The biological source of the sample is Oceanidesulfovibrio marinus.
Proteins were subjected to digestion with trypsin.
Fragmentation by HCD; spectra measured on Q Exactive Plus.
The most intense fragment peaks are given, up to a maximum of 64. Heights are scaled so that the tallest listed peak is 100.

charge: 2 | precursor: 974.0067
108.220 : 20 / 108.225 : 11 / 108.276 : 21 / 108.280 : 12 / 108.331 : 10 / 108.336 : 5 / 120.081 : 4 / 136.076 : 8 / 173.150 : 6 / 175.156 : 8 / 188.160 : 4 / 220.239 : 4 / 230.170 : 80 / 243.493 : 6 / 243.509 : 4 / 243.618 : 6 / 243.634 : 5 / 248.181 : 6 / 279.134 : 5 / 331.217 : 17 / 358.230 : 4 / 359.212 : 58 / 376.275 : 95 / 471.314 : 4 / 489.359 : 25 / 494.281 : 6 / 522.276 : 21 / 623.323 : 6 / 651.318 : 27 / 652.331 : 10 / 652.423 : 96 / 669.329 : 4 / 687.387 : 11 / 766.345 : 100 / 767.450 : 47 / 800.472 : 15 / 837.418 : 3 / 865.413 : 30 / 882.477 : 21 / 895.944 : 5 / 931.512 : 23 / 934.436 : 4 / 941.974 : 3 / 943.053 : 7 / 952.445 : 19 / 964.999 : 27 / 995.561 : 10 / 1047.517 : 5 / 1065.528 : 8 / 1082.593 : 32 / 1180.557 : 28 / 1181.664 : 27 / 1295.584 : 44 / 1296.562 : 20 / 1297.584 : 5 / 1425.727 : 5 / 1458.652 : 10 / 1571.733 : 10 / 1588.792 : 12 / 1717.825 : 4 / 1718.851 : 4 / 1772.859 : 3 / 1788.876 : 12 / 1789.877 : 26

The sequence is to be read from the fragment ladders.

From precursor m/z 974.0067 and charge 2+, the neutral mass comes to 1945.999 Da.

The y ions, taken from the C-terminus, build up from water plus a proton (19.018):
y1 376.275: +357.257 = K(+229.16)
y2 489.359: +113.084 = L/I
y3 652.423: +163.064 = Y
y4 767.450: +115.027 = D
y5 882.477: +115.027 = D
y6 995.561: +113.084 = L/I
y7 1082.593: +87.032 = S
y8 1181.664: +99.071 = V
y10 1425.727: +244.063 = maybe D + E; order not shown
y11 1588.792: +163.065 = Y
From the last y ion to the intact peptide (MH+): 358.21 = E with the terminal +229.16

In the b series, reading runs from the N-terminus and begins at a proton (1.007):
b1 359.212: +358.205 = E with the terminal +229.16
b2 522.276: +163.064 = Y
b3 651.318: +129.042 = E
b4 766.345: +115.027 = D
b5 865.413: +99.068 = V
b6 952.445: +87.032 = S
b7 1065.528: +113.083 = L/I
b8 1180.557: +115.029 = D
b9 1295.584: +115.027 = D
b10 1458.652: +163.068 = Y
b11 1571.733: +113.081 = L/I
How far from the last b ion to MH+ minus water? 357.26 = K(+229.16)

Matched peptide: [+229.1629]-EYEDVSIDDYLK[+229.1629]. Calculated mass: 1945.993 Da. Telling L from I takes more than these masses.

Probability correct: 0.99
Matched peaks: 136.076 [Y immonium], 230.170 [cleaved tag], 331.217 [a1], 359.212 [b1], 376.275 [y1], 489.359 [y2], 494.281 [a2], 522.276 [b2], 623.323 [a3], 651.318 [b3], 652.423 [y3], 766.345 [b4], 767.450 [y4], 837.418 [a5], 865.413 [b5], 882.477 [y5], 934.436 [b6-H2O], 952.445 [b6], 964.999 [parent-H2O 2+], 995.561 [y6], 1047.517 [b7-H2O], 1065.528 [b7], 1082.593 [y7], 1180.557 [b8], 1181.664 [y8], 1295.584 [b9], 1425.727 [y10], 1458.652 [b10], 1571.733 [b11], 1588.792 [y11]